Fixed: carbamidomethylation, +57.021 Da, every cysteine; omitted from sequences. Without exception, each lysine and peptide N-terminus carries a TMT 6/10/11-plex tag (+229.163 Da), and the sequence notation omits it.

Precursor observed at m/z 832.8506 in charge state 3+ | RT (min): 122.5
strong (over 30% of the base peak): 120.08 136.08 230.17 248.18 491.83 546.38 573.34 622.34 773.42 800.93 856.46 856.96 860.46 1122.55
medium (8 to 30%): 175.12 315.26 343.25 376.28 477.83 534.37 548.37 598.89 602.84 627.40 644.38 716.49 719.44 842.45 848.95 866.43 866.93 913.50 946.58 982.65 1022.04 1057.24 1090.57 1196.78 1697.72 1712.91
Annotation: 376.28 [y1 +K] | 546.38 [y3 +GL] | 716.49 [y5 +GL] | 946.58 [y7 +ET] | 343.25 [b1 +L] | 982.65 [b5] | 491.83 [b5(2+)] | 548.37 [b6(2+) +I] | 1196.78 [b7 +T] | 598.89 [b7(2+)] | 627.40 [b8(2+) +G] | 719.44 [b10(2+) +PS] | 315.26 [a1] | 230.17 [tag ion]
Peptide call: LKGPQITGPSLETGLGLK, probability 99%
Mods: only the fixed ones
Chemical formula: C105[13C]12H201N24[15N]3O31
Monoisotopic mass: 2495.5295 Da
Precursor error: +0.2 ppm
Bond coverage: 10 of 17
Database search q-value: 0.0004
From protein: AHNAK nucleoprotein (AHNAK, A0ABI8ARF9)

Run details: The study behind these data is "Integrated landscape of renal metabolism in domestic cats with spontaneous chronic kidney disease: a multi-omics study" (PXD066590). The analysed material came from Felis catus. Conditions of this sample: material: kidney medulla. Proteolysis: trypsin. Acquisition instrument: Orbitrap Fusion Lumos.